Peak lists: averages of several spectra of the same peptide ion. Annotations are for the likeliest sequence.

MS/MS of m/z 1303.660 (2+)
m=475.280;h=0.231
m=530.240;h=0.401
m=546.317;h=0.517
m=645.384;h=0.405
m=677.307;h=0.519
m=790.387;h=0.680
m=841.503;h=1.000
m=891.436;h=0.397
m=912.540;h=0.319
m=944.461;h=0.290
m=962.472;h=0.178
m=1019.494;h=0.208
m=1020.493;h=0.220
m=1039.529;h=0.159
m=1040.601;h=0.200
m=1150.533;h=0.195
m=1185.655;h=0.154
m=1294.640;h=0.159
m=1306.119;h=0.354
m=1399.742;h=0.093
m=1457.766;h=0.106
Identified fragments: y4 475.280; b5 530.240; y5 546.317; y6 645.384; b6 677.307; b7 790.387; y8 841.503; b8 891.436; y9 912.540; b9-H2O 944.461; b9 962.472; b10 1019.494; b10 13C 1020.493; y11 1040.601; b11 1150.533; precursor-H2O++ 1294.640; y16 1399.742
Best hit: DSDLVFITAGMGGGTGSGAAPVVAQISK
Certainty: 0.99
Other contenders: none
Bonds covered: 14 of 27 | Order taken from the database: D1-V5, G13-S17, G18-A19, P21-V22, Q25-K28

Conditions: The sample was sourced from Zea mays. The method of fragmentation was CID.